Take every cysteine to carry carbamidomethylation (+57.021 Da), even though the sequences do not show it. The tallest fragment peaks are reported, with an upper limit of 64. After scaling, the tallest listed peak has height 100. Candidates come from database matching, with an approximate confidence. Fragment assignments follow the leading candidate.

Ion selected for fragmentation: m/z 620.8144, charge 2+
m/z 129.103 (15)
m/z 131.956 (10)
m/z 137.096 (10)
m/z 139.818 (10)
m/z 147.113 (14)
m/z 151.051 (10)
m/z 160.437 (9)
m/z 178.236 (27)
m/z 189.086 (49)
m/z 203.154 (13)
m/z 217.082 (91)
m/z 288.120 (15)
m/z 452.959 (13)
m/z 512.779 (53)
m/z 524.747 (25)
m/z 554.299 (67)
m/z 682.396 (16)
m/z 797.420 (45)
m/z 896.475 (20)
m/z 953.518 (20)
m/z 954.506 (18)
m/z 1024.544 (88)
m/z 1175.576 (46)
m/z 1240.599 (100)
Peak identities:
129.103,y1-H2O
147.113,y1
189.086,a2
217.082,b2
288.120,b3
512.779,y9²⁺
554.299,y4
682.396,y5
797.420,y6
953.518,y8
1024.544,y9
Best match: SEAGVDKPFYK (prob. 0.99)
Share of listed intensity explained: 60%; Bonds covered: 6 of 10; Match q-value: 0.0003; Species: Trichoplusia ni; Measured neutral mass: 1239.614 Da; Residues whose order the peaks leave open: S1-E2, G4-V5, P8-Y10

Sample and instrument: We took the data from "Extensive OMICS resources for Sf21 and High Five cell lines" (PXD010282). The study's record names Spodoptera frugiperda and Trichoplusia ni. Recorded for this sample: strain: High Five; material: cells; extract: tryptic peptides, high pH reversed-phase prefractionated; method: MaxQuant Andromeda peak list, HCD FTMS. Digestion was done with trypsin. Where isotope peaks gave a fragment's charge, it was converted to its singly charged m/z.